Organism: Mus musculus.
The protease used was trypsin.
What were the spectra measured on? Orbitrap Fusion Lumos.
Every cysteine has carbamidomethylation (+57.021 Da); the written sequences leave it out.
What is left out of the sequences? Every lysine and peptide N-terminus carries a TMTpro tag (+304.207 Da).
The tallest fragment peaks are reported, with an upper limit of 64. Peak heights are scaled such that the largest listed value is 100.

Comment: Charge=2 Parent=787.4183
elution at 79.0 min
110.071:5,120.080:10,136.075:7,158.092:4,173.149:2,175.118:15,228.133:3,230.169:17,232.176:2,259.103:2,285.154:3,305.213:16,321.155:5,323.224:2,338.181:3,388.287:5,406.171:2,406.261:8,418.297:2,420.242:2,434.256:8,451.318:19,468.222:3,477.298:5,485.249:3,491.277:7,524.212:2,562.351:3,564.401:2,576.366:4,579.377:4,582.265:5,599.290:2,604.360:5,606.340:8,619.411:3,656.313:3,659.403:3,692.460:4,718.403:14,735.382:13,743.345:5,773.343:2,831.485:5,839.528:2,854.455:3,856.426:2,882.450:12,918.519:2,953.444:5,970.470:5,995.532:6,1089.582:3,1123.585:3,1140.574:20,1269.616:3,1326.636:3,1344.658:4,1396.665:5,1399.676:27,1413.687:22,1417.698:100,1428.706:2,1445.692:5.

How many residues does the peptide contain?
Residue count: 11.

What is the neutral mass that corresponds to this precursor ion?
1572.822 Da, which is the difference m/z − 1.00728 multiplied by 2.

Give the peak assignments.
y1 +R at 175.12 | y2 +Y at 338.18 | y3 +F at 485.25 | y4 +N at 599.29 | y5 +G at 656.31 | y6 +S at 743.35 | y7 +I at 856.43 | y8 +N at 970.47 | y10 +GI at 1140.57 | b1 +E at 434.26 | b2 +G at 491.28 | b3 +I at 604.36 | b4 +N at 718.40 | b5 +I at 831.49 | b6 +S at 918.52 | b8 +GN at 1089.58 | y1-NH3 at 158.09 | y2-NH3 at 321.16 | y3-NH3 at 468.22 | y4-NH3 at 582.27 | y8-NH3 at 953.44 | a1 at 406.26 | a3 at 576.37 | SGN internal at 259.10 | GIN internal at 285.15 | SGNF internal at 406.17 | imm. F at 120.08 | imm. Y at 136.08 | cleaved tag at 305.21

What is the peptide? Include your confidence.
1. EGINISGNFYR (confidence 99%)

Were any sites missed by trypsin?
The peptide contains none.

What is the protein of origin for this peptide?
Large ribosomal subunit protein uL13 (Rpl13a, P19253), residues 39 to 49 (not unique: other genes encoding it, 1).